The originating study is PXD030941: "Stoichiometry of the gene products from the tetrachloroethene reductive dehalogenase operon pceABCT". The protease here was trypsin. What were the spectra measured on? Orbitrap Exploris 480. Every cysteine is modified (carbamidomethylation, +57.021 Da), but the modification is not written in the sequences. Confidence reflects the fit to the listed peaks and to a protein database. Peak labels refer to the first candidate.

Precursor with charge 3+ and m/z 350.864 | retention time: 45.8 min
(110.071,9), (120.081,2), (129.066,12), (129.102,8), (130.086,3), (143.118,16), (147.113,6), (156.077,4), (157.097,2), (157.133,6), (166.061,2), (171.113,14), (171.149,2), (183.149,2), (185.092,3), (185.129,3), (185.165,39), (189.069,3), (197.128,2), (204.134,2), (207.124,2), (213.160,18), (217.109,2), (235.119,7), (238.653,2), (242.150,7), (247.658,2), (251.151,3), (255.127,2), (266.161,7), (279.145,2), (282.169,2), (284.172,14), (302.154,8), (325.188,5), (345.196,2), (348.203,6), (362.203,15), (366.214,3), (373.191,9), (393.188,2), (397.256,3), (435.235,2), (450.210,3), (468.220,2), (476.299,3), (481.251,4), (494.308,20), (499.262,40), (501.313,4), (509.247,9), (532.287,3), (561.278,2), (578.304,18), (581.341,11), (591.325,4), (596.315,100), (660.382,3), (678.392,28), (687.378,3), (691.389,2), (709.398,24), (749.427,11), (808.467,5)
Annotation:
y1 +K	147.113
y2 +H	284.172
y3 +I	397.256
y4 +P	494.308
y4^2+	247.658
y5 +S	581.341
y6 +P	678.392
y7 +A	749.427
b2 +MG	189.069
b3 +I	302.154
b4 +A	373.191
y1-H2O	129.102
y1-NH3	130.086
y2-H2O	266.161
y4-H2O	476.299
y5-H2O^2+	282.169
y6-H2O	660.382
y7-H2O^2+	366.214
a4	345.196
int(GIA)	242.150
int(PIH)	348.203
int(SPIH)	435.235
int(PSPIH)	532.287
H immonium	110.071
Possible identities:
#1 MGIAPSPIHK	almost certain, 99%
Explained intensity: 31% | Bond coverage: 8 of 9 | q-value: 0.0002 | Peptide ends: one end was not made by the enzyme | Residues the ladder does not order: M1-G2